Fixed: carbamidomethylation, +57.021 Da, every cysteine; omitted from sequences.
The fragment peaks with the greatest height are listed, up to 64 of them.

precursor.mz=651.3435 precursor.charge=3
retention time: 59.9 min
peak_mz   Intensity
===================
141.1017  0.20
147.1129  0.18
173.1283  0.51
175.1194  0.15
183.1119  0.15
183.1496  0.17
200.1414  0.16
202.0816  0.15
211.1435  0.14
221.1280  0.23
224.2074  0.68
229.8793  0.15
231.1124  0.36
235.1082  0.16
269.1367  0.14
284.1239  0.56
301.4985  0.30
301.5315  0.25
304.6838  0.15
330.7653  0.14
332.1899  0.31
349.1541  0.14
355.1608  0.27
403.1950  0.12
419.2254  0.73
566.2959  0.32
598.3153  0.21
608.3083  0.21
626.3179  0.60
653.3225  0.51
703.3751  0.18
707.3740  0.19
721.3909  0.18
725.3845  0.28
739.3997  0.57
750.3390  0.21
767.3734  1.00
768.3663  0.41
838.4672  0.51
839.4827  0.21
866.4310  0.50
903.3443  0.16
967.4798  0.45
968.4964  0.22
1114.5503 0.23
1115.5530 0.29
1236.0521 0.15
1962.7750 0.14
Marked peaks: 147.1129 y1, 332.1899 y3, 419.2254 y4, 566.2959 y5, 653.3225 y6, 767.3734 y7, 866.4310 y8, 967.4798 y9, 1114.5503 y10, 211.1435 b2, 626.3179 b7, 739.3997 b8, 838.4672 b9, 750.3390 y7-NH3, 598.3153 y11-H2O 2+, 608.3083 b7-H2O, 721.3909 b8-H2O, 183.1496 a2, 202.0816 internal-NS, 235.1082 internal-SF, 284.1239 internal-PAD, 355.1608 internal-PADA, 1115.5530 y10 isotope
Candidate sequences:
1. LPADATGLVFTVNSFSGQK - 99%
Modified residues: none
Formula: C88H138N22O28
Calculated monoisotopic mass: 1951.0051 Da
Precursor error: +1.8 ppm
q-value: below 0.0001
From protein: TerD family protein (OGH68_08220, A0ABY6I3K0)
Residues: 310-328
Taxon: Streptomyces peucetius
Neutral mass: 1951.009 Da
Residues the ladder does not order: L1-P2, A3-G7, G17-Q18

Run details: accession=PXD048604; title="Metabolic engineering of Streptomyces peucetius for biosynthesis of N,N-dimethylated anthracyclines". The analysed material came from Streptomyces peucetius subsp. caesius. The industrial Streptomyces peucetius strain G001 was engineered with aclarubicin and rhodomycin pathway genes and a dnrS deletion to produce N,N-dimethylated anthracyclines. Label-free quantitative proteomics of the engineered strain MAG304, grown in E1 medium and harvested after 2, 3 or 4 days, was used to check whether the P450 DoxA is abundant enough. The sample was digested using trypsin. MS2 spectra: HCD, acquired on Q Exactive HF.